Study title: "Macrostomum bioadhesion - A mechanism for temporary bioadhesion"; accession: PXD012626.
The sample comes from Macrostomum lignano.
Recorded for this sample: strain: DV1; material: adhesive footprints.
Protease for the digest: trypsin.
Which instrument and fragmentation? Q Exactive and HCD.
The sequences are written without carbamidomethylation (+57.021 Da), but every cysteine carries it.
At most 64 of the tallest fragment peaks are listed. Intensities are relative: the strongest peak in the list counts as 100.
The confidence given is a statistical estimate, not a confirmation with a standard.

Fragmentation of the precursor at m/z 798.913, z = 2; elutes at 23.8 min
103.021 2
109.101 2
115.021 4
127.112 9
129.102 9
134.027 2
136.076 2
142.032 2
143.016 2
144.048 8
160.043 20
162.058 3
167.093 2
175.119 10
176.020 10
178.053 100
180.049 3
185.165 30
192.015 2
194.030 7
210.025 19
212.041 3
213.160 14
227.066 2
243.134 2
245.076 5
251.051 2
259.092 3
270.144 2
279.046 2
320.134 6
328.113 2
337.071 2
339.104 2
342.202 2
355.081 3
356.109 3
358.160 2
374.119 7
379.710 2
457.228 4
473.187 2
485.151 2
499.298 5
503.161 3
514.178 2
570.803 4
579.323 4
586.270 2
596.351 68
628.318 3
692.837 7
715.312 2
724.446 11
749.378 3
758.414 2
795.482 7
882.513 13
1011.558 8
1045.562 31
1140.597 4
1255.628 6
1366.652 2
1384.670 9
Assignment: VIEDEESAKPPQVR
Chance of being right: 0.99
Also possible: none close
Mods: none | Elemental formula: C68H113N19O25 | Theoretical neutral mass: 1595.8155 Da | Matched intensity: 47% | Bond coverage: 11 of 13 | Observed mass: 1595.811 Da | Order taken from the database: P11-V13
Peak assignments:
175.119 y_1
185.165 a_2
213.160 b_2
227.066 ED-H2O internal
243.134 IE internal
245.076 ED internal
259.092 EE internal
342.202 b_3
356.109 EDE-H2O internal
358.160 IED internal
374.119 EDE internal
457.228 b_4
499.298 y_4
503.161 EDEE internal
570.803 y_10++
579.323 y_5-NH3
586.270 b_5
596.351 y_5
628.318 y_11++
692.837 y_12++
715.312 b_6
724.446 y_6
749.378 y_13++
795.482 y_7
882.513 y_8
1011.558 y_9
1140.597 y_10
1255.628 y_11
1366.652 y_12-H2O
1384.670 y_12